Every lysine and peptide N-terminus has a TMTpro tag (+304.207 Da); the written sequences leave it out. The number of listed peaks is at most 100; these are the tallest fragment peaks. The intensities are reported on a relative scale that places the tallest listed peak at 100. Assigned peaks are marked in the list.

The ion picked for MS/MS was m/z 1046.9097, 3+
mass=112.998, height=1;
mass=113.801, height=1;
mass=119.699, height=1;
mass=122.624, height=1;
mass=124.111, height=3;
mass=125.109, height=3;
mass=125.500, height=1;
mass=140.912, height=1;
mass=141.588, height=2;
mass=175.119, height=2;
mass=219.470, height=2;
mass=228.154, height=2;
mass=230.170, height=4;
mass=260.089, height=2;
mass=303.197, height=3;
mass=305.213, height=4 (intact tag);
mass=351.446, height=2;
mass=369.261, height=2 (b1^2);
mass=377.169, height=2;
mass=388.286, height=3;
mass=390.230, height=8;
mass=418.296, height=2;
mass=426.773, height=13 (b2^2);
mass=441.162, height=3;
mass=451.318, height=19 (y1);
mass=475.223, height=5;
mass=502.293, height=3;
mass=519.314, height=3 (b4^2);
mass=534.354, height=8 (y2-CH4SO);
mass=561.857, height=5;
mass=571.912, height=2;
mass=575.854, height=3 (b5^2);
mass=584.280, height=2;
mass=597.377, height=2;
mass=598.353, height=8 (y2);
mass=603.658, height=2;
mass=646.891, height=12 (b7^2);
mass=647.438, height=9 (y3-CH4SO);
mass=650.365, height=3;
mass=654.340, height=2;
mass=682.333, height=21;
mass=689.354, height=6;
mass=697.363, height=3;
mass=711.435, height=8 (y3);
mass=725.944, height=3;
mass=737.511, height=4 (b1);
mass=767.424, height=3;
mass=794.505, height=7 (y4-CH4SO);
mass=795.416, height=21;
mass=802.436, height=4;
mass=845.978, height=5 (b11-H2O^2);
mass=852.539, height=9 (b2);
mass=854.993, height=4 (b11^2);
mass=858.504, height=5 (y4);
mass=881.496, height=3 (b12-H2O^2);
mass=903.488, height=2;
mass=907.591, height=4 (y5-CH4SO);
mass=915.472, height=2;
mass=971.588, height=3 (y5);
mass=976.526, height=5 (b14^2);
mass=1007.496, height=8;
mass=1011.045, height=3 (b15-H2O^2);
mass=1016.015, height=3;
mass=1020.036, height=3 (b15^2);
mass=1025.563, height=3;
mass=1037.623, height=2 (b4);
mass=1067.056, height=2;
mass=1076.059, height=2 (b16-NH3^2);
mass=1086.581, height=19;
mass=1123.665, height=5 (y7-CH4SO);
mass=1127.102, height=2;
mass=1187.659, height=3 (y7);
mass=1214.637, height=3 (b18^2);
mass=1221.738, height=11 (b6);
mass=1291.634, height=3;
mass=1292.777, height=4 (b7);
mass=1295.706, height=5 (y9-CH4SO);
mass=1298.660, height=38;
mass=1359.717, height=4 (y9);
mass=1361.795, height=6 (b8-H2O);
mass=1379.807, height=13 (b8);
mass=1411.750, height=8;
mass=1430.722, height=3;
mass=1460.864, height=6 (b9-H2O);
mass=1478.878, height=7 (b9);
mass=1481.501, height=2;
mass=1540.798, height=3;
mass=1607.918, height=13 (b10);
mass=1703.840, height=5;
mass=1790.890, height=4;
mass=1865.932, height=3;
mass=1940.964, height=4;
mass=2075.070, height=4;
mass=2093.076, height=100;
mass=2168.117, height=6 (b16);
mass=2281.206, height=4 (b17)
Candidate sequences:
#1 KN[+0.9840]GQLAASVETAGDSELFLM[+15.9949]K	0.99
Modified residues: deamidation on N2 and oxidation on M20
Elemental formula: C119[13C]21H231N27[15N]6O44S
Precursor mass error: -0.9 ppm
Matched intensity: 40%
Bonds covered: 18 of 20
Protein match: Fascin (Fscn1, Q61553)
Residues: 359-379
Species: Mus musculus

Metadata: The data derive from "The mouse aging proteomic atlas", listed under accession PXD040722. Taxonomy: Mus musculus. Conditions of this sample: strain: C57BL/6J; genotype: wild type; mixed in run: ages 6, 15, 24 and 30 months. Digestion was done with trypsin. MS instrument: Orbitrap Fusion Lumos.